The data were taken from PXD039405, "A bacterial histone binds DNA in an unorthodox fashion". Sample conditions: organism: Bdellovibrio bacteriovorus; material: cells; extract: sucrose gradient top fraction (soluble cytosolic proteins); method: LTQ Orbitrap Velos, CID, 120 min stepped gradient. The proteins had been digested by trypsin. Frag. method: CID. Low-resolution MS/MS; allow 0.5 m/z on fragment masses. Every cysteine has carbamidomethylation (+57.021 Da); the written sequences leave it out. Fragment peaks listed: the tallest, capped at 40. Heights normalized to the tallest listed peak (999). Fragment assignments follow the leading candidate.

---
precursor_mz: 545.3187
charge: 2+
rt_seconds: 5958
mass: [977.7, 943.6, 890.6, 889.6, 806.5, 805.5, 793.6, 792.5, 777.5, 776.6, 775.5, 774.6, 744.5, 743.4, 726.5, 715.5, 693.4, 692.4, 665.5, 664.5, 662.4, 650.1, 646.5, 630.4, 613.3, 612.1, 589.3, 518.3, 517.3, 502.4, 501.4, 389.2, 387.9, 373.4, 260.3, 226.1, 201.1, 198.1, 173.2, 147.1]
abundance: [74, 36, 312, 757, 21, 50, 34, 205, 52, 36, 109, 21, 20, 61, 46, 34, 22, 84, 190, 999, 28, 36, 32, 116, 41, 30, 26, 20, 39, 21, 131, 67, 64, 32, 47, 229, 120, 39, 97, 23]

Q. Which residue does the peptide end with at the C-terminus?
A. Residue: lysine (K).

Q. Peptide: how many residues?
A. 10 amino acid residues.

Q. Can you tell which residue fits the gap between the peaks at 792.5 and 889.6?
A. The distance between the peaks is 97.1, which fits the residue mass of proline (P), 97.1.

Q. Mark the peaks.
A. 147.1 y1+ +K; 260.3 y2+ +L; 373.4 y3+ +L; 501.4 y5+ +GA; 664.5 y6+ +Y; 792.5 y7+ +Q; 889.6 y8+ +P; 201.1 b2+ +SL; 589.3 b5+ +PQY; 943.6 b9+; 775.5 y7-NH3+; 173.2 a2+; 502.4 y5+ M+1; 665.5 y6+ M+1; 776.6 y7-NH3+ M+1; 793.6 y7+ M+1; 890.6 y8+ M+1

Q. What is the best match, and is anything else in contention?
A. SLPQYGALLK [0.99]